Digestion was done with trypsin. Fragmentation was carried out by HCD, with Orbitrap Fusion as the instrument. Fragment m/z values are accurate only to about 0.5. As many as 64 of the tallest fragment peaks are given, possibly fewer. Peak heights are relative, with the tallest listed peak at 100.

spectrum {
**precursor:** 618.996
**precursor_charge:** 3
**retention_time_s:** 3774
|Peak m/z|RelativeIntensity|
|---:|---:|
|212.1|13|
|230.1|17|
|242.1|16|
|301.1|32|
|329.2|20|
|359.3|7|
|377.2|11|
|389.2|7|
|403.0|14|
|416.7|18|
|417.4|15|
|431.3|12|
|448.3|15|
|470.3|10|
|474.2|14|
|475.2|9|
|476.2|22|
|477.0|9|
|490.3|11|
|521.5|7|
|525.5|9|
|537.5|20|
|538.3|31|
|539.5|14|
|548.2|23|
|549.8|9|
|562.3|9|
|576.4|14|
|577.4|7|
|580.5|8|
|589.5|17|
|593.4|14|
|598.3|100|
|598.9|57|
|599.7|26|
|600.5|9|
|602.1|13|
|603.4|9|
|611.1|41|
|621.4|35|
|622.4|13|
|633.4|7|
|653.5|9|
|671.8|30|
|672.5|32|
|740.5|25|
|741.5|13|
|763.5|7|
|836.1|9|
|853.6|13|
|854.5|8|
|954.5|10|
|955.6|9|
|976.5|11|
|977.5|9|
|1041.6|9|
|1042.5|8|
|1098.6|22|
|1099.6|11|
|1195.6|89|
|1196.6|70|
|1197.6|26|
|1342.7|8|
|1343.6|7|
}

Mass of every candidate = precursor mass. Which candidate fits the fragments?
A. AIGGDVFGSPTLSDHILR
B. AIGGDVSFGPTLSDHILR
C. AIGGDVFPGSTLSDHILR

C, AIGGDVFPGSTLSDHILR.

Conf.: secure, 99%
What each peak is: 242.1 b3; 448.3 y12^3; 521.5 y9^2; 538.3 y4; 539.5 y4 isotope; 589.5 y11-18^2 or y17-18^3; 598.3 y11^2; 602.1 b13^2; 653.5 y5; 671.8 y12^2; 740.5 y6; 741.5 y6 isotope; 836.1 y16^2; 853.6 y7; 854.5 y7 isotope; 954.5 y8; 1041.6 y9; 1098.6 y10; 1099.6 y10 isotope; 1195.6 y11; 1196.6 y11 isotope; 1342.7 y12; 1343.6 y12 isotope